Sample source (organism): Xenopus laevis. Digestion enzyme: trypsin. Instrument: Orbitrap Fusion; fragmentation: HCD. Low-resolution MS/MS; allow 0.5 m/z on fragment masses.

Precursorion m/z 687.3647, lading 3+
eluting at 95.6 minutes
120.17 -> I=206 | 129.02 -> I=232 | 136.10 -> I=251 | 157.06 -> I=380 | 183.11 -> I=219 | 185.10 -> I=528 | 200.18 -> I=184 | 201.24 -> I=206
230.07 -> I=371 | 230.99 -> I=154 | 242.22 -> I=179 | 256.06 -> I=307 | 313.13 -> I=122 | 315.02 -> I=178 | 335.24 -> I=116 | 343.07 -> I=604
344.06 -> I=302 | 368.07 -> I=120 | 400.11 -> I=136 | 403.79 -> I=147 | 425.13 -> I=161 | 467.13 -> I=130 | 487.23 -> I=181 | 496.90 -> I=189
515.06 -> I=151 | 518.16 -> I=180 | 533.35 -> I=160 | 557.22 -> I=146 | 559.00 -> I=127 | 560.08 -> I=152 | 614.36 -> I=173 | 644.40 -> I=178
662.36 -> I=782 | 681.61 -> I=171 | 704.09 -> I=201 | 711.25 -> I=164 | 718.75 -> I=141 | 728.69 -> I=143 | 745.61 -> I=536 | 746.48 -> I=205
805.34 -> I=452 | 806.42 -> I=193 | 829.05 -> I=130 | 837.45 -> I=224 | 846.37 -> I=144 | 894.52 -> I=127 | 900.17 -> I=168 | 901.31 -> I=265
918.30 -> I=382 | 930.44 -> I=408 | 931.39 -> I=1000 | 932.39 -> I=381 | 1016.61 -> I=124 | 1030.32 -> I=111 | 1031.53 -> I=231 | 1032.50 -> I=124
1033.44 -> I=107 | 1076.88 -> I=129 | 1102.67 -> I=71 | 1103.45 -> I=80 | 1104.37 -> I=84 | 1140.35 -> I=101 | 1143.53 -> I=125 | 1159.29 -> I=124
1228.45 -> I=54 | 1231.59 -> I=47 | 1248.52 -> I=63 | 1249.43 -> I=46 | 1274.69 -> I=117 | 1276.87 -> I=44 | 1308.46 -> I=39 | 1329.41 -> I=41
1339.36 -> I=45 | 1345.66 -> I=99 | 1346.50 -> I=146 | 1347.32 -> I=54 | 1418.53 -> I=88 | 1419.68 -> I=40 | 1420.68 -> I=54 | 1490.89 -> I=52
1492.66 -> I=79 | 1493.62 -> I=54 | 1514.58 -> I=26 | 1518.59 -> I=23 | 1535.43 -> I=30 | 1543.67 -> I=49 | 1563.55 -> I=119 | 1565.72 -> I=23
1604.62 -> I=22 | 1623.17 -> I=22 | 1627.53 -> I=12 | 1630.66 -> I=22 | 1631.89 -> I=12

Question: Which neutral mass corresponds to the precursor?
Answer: 2059.072 Da, from (m/z − 1.00728) × 3.

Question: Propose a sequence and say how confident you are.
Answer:
  IAALQAFADQLITADHYAK (near certain)

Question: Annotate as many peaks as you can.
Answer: F immonium 120.17, y1-18 129.02, Y immonium 136.10, a2 157.06, b2 185.10, b3 256.06, b10^2 515.06, y4 518.16, p-18^3 681.61, y6 704.09, y7 805.34, y7 iso1 806.42, y15-18^2 837.45, y15^2 846.37, b9 901.31, y8 918.30, y9 1031.53, y9 iso1 1032.50, y11 1274.69, y12 1345.66, y13 1492.66, y13 iso1 1493.62, y14 1563.55

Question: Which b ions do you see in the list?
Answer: b2, b3, b9 and b10.